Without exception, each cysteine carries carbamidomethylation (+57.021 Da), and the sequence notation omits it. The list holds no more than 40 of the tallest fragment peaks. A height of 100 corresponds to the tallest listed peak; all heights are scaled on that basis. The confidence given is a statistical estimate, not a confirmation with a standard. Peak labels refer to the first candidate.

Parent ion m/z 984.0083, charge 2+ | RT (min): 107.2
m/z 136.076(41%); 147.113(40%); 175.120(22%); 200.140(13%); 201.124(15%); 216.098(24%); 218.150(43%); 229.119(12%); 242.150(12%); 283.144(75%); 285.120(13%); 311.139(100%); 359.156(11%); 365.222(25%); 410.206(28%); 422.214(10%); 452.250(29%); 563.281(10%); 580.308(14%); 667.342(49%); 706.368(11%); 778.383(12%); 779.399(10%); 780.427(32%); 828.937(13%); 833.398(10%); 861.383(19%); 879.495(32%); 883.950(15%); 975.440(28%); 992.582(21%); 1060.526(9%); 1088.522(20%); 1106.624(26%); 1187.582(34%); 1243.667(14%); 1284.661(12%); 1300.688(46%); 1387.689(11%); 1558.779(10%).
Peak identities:
* 147.113 = y_1
* 218.150 = y_2
* 365.222 = y_3
* 452.250 = y_4
* 580.308 = y_5
* 667.342 = y_6
* 780.427 = y_7
* 879.495 = y_8
* 992.582 = y_9
* 1106.624 = y_10
* 1243.667 = y_11
* 779.399 = y_14++
* 828.937 = y_15++
* 311.139 = b_2
* 410.206 = b_3
* 861.383 = b_7
* 975.440 = b_8
* 1088.522 = b_9
* 1187.582 = b_10
* 1300.688 = b_11
* 1387.689 = b_12
* 200.140 = y_2-H2O
* 201.124 = y_2-NH3
* 563.281 = y_5-NH3
* 706.368 = y_13-NH3++
* 283.144 = a_2
* 833.398 = a_7
* 1060.526 = a_9
* 216.098 = internal-SQ
* 229.119 = internal-VE
* 422.214 = internal-GHNI
* 136.076 = imm(Y)
Ranking: {"YFVEQGHNIVLSQSFAK": "99%"}
Molecular formula: C91H135N23O26; Calculated mass: 1965.9949 Da; Precursor mass error: +3.7 ppm; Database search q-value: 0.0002; Protein match: Aspartate aminotransferase (got-2.2, Q17994); Organism: Caenorhabditis elegans; Measured neutral mass: 1966.002 Da; Stretches of unproven order: Y1-F2, E4-G6

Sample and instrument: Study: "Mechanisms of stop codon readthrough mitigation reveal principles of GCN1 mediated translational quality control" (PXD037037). The study's record names Caenorhabditis elegans and Homo sapiens. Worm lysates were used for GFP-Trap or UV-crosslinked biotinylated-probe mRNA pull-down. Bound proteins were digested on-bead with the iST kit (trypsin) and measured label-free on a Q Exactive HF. Protease for the digest: trypsin. Mass spectrometer Q Exactive HF, fragmentation HCD.